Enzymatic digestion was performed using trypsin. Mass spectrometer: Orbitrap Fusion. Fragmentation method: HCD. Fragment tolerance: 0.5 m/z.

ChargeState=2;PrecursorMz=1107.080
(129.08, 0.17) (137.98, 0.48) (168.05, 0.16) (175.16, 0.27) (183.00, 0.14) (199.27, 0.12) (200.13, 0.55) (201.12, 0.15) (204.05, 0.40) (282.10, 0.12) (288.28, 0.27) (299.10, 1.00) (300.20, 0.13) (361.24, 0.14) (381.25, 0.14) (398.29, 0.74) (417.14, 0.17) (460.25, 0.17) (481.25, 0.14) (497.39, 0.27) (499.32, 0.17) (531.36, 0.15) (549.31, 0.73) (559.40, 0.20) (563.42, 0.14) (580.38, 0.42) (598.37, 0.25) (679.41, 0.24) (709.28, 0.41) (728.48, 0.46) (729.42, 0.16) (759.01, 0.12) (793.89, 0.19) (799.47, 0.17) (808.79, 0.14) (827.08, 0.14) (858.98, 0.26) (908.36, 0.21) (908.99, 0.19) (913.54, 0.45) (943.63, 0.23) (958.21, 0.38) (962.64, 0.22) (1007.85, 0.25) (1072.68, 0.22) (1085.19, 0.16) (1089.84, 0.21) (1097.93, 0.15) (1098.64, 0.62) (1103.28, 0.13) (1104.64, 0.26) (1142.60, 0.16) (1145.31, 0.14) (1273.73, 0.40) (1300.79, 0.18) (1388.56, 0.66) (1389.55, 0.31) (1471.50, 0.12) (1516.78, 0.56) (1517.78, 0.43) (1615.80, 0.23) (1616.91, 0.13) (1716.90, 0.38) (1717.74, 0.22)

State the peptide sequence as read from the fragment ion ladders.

A precursor at m/z 1107.080 with charge 2+ means a neutral mass of 2212.145 Da.

From the C-terminus, the y series, with water plus one proton (19.018) as its origin:
y1 175.16: +156.14 = R
y2 288.28: +113.12 = L/I
y3 417.14: +128.86 = E
y ion 728.48: +311.34 = an open gap
y ion 799.47: +70.99 = A
y ion 913.54: +114.07 = N
y ion 1142.60: +229.06 = tentatively D + N, or K/Q + T, order unknown
y ion 1273.73: +131.13 = M
y ion 1388.56: +114.83 = D
y ion 1516.78: +128.22 = K/Q
y ion 1615.80: +99.02 = V
y ion 1716.90: +101.10 = T
Going from the last y ion to the whole peptide (MH+): 496.25 = an open gap

Reading the b ions from the N-terminus, with a proton (1.007) as the start:
b2 200.13: +199.12 = tentatively A + K/Q, order unknown
b3 299.10: +98.97 = V
b4 398.29: +99.19 = V
b5 497.39: +99.10 = V
b6 598.37: +100.98 = T
b ion 1300.79: +702.42 = an open gap

These singly charged ions give only part of the sequence: [gap 199.12]VVVTV(K/Q)DM[gap 229.06]NA[gap 311.34]ELR. Leu and Ile weigh the same, so both are written L.

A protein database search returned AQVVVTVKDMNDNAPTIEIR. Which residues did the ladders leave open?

199.12 = AQ (calculated 199.096)
229.06 = ND (calculated 229.070)
311.34 = PTI (calculated 311.185)
Total: 2212.152 Da calculated, 2212.145 Da from the precursor.

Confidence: very strong
Peak annotations:
175.16	y1
183.00	b2-NH3
200.13	b2
282.10	b3-NH3
288.28	y2
299.10	b3
381.25	b4-NH3
398.29	b4
417.14	y3
497.39	b5
580.38	b6-H2O
598.37	b6
679.41	b7-H2O
728.48	y6
729.42	y6 13C
759.01	y13^2
799.47	y7
808.79	y14^2
858.98	y15^2
913.54	y8
958.21	y17^2
1007.85	y18^2
1097.93	prec-H2O^2
1142.60	y10
1273.73	y11
1300.79	b12
1388.56	y12
1389.55	y12 13C
1516.78	y13
1517.78	y13 13C
1615.80	y14
1616.91	y14 13C
1716.90	y15
1717.74	y15 13C